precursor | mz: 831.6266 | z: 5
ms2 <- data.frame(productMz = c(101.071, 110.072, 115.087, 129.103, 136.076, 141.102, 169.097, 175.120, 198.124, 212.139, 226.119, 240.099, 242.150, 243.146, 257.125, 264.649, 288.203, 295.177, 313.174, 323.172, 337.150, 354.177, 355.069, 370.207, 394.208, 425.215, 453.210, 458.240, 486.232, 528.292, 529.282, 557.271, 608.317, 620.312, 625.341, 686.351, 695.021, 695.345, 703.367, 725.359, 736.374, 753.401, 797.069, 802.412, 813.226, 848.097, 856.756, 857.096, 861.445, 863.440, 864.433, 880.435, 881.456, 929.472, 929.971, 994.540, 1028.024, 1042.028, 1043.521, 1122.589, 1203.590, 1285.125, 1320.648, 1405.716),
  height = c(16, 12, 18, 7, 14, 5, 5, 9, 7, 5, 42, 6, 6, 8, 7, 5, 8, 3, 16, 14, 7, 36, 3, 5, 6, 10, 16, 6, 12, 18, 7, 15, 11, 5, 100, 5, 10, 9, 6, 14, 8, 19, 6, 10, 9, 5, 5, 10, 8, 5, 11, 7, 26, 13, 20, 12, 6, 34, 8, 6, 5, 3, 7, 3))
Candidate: LSDHPPTLPLQQHQHQPQPPQYAPAPQQLQQPPQQR
Estimated probability: 90%
Molecular formula: C184H281N57O54
Monoisotopic mass: 4153.0994 Da
Intensity explained: 78%
Bonds covered: 14 of 35
Source protein: GRB2-related adapter protein 2 (GRAP2, O75791)
Protein positions: 186-221
Organism: Homo sapiens
Neutral mass: 4153.097 Da
Fragment matches: 175.120 y1+, 528.292 y4+, 264.649 y4++, 625.341 y5+, 313.174 y5++, 753.401 y6+, 881.456 y7+, 994.540 y8+, 1122.589 y9+, 453.210 b4+, 861.445 b8+, 929.472 b16++, 1042.028 b18++, 695.021 b18+++, 802.412 b21+++, 856.756 b22+++, 880.435 b23+++, 608.317 y5-NH3+, 736.374 y6-NH3+, 864.433 y7-NH3+, 1028.024 y18-NH3++, 1405.716 y24-NH3++, 425.215 a4+, 141.102 int AP-CO, 169.097 int AP, 198.124 int QP-CO, 226.119 int QP, 242.150 int LQ, 257.125 int QQ, 323.172 int PQP, 354.177 int QPQ, 370.207 int LQQ, 394.208 int PAPQ, 486.232 int PPQY, 557.271 int PPQYA, 101.071 Imm-Q, 110.072 Imm-H, 136.076 Imm-Y, 857.096 b22+++ M+1, 929.971 b16++ M+1

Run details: The sample was prepared from Homo sapiens. The sample: material: peripheral blood mononuclear cells; treatment: inflammatory stimulation; extract: cytoplasmic protein fraction; method: Q Exactive, shotgun LC-MS/MS. The proteins underwent trypsin digestion. The spectra were recorded with HCD fragmentation.